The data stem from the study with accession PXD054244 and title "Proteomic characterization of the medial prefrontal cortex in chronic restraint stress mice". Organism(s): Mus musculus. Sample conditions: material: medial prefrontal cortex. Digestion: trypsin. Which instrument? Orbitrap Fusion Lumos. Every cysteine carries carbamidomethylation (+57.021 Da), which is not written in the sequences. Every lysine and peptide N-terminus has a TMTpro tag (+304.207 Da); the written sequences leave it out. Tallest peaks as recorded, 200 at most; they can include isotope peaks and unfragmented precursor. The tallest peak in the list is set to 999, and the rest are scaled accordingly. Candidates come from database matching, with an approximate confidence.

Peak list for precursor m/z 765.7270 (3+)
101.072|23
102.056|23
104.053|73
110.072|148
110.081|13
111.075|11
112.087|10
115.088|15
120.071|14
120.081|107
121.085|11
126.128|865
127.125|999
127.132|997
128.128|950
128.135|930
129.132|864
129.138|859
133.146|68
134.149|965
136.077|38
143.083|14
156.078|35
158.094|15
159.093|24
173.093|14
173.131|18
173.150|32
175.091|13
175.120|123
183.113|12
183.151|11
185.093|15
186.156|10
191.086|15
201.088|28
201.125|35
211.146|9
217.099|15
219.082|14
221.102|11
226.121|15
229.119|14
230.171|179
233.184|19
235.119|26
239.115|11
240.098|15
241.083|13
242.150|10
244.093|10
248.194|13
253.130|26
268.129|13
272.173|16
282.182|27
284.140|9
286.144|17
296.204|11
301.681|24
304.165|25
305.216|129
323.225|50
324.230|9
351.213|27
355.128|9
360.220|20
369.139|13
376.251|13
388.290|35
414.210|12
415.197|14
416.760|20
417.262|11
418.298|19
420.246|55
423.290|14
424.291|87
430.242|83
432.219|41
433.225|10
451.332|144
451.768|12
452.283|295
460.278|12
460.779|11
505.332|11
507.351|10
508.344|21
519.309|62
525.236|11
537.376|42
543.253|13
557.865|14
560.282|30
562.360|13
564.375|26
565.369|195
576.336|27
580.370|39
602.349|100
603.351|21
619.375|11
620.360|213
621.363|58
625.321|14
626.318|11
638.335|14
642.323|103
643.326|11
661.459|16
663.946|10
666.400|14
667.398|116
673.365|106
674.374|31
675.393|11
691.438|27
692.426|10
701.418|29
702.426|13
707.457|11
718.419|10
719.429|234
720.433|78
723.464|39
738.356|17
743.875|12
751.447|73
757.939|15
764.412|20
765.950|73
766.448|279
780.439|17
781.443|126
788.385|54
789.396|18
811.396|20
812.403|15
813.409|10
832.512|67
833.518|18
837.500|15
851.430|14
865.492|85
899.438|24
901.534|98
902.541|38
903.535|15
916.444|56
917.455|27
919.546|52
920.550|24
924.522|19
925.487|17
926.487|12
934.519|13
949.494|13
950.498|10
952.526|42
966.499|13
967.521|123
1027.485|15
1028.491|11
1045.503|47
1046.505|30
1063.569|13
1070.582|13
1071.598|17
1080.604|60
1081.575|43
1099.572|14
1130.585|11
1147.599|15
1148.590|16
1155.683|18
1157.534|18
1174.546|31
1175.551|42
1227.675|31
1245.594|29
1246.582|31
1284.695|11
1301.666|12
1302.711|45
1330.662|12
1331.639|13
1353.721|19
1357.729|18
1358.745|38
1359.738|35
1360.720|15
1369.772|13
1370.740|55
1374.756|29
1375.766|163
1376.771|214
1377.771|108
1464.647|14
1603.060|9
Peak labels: 175.120 is y1 +R, 304.165 is y2 +E, 432.219 is y3 +Q, 560.282 is y4 +Q, 673.365 is y5 +L, 788.385 is y6 +D, 916.444 is y7 +Q, 1045.503 is y8 +E, 1174.546 is y9 +E, 1245.594 is y10 +A, 420.246 is b1 +D, 519.309 is b2 +V, 620.360 is b3 +T, 719.429 is b4 +V, 832.512 is b5 +L, 919.546 is b6 +S, 158.094 is y1-NH3, 414.210 is y3-H2O, 415.197 is y3-NH3, 543.253 is y4-NH3, 899.438 is y7-NH3, 1027.485 is y8-H2O, 1157.534 is y9-NH3, 602.349 is b3-H2O, 701.418 is b4-H2O, 901.534 is b6-H2O, 691.438 is a4, 101.072 is imm(Q), 102.056 is imm(E), 104.053 is imm(M), 112.087 is imm(R-NH3), 305.216 is intact tag, 126.128 is reporter ion, 127.125 is reporter ion, 127.132 is reporter ion, 128.128 is reporter ion, 128.135 is reporter ion, 129.132 is reporter ion, 129.138 is reporter ion, 133.146 is reporter ion, 134.149 is reporter ion, 433.225 is y3 iso1, 603.351 is b3-H2O iso1, 621.363 is b3 iso1, 674.374 is y5 iso1, 702.426 is b4-H2O iso1, 720.433 is b4 iso1, 833.518 is b5 iso1, 902.541 is b6-H2O iso1, 917.455 is y7 iso1, 920.550 is b6 iso1, 1028.491 is y8-H2O iso1, 1046.505 is y8 iso1, 1175.551 is y9 iso1
Top candidate: DVTVLSMAEEQDLQQER
Probability: 0.99
PTMs: only the fixed ones; Formula: C89[13C]7H160N24[15N]2O36S; Calculated mass: 2294.1385 Da; Error: +9.0 ppm; Bonds covered: 16 of 16; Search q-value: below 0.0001; Observed mass: 2294.159 Da; Order taken from the database: none
Probably co-isolated: FIWNSEK, charge 2, m/z 766.44; its peaks: 565.369 is b2, 580.370 is y2, 667.398 is y3, 751.447 is b3, 781.443 is y4, 865.492 is b4, 952.526 is b5, 967.521 is y5, 1080.604 is y6, 1081.575 is b6